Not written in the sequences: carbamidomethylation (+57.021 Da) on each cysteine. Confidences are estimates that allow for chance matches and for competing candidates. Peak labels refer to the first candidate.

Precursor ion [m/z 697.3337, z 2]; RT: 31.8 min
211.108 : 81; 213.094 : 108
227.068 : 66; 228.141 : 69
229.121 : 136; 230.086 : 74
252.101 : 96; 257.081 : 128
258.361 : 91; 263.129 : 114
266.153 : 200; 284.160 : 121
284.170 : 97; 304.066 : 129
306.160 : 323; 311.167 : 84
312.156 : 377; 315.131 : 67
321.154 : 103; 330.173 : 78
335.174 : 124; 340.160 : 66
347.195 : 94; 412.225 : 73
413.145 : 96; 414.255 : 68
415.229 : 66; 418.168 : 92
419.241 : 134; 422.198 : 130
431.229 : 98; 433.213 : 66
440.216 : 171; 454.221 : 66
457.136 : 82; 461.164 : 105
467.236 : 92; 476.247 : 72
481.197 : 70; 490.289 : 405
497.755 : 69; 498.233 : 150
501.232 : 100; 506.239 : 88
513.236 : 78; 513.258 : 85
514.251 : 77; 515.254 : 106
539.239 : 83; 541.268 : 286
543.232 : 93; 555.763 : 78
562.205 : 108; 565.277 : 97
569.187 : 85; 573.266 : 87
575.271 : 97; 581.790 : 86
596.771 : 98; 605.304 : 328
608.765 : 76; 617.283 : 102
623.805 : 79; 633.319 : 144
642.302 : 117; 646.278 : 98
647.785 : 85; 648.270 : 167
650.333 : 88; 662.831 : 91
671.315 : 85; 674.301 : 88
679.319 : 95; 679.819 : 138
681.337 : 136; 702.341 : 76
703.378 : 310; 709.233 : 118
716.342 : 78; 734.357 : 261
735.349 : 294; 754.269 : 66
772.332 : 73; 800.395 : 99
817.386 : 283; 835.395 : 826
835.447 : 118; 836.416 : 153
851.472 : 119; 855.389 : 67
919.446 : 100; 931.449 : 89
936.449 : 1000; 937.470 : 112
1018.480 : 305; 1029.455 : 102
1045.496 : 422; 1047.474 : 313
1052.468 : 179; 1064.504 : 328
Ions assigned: 306.160 (y2), 312.156 (b3-18), 419.241 (y3), 440.216 (b4-18), 490.289 (y4), 541.268 (b5-18), 605.304 (y5), 623.805 (y11-18^2+), 642.302 (b6-18), 716.342 (y6-18), 734.357 (y6), 772.332 (b7-17), 817.386 (y7-18), 835.395 (y7), 936.449 (y8), 1047.474 (y9-17), 1064.504 (y9)
Best match: ETVQTTEDAIMR (prob. 0.99)
Modified residues: none | Chemical formula: C56H96N16O23S | Calculated monoisotopic mass: 1392.6555 Da | Error: -1.9 ppm | Intensity explained: 37%

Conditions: Experimental condition: extract: PBS wash with protease inhibitors. The digest was prepared with trypsin. Instrument used: timsTOF Pro.